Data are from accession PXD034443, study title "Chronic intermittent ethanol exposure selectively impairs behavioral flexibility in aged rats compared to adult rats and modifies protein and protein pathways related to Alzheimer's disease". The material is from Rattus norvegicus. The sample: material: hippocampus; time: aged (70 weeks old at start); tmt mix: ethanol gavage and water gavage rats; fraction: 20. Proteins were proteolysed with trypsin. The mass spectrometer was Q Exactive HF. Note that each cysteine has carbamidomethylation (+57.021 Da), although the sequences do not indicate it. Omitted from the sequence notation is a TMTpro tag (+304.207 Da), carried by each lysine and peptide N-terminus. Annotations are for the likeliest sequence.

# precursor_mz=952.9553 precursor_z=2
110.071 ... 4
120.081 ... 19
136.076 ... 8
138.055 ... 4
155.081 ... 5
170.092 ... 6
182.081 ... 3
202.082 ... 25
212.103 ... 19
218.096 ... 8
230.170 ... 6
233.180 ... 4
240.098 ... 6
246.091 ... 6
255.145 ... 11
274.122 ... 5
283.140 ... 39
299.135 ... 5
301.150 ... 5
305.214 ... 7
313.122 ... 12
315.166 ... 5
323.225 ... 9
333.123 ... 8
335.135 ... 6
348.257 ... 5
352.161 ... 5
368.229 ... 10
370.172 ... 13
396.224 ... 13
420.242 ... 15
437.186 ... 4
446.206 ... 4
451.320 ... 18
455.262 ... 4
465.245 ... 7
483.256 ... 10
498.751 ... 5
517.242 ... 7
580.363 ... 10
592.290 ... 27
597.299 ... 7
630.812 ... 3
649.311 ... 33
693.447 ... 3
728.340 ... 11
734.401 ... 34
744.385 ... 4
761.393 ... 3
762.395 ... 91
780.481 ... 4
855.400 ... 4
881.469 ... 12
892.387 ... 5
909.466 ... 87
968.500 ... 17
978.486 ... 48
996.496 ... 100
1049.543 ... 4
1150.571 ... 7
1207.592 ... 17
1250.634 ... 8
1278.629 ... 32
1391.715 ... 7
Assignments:
y1 182.081
y2 313.122
b1 420.242
b3 592.290
b4 649.311
b5 762.395
b6 909.466
b7 996.496
b9 1150.571
b10 1207.592
b11 1278.629
b12 1391.715
y9-NH3 892.387
b5-H2O 744.385
b7-H2O 978.486
a5 734.401
a6 881.469
a7 968.500
a11 1250.634
int PG 155.081
int SN 202.082
int PGG 212.103
int NM-CO 218.096
int NM 246.091
int PGGA 283.140
int SPGG 299.135
int ISN 315.166
int SNM 333.123
int PGGAI 396.224
int ISNM 446.206
int PGGAIS 483.256
imm F 120.081
imm Y 136.076
whole tag 305.214
Shortlist:
1. DGDGIFSPGGAISNMY, probability 0.99
Molecular formula: C77[13C]7H126N18[15N]2O28S | Mass error: +0.7 ppm | Backbone bonds with an ion: 12 of 15 | Protein: Glutamate decarboxylase 1 (Gad1, P18088) | Residues: 242-257 | Neutral mass: 1903.896 Da | Residues the ladder does not order: G2-D3, P8-G9, S13-N14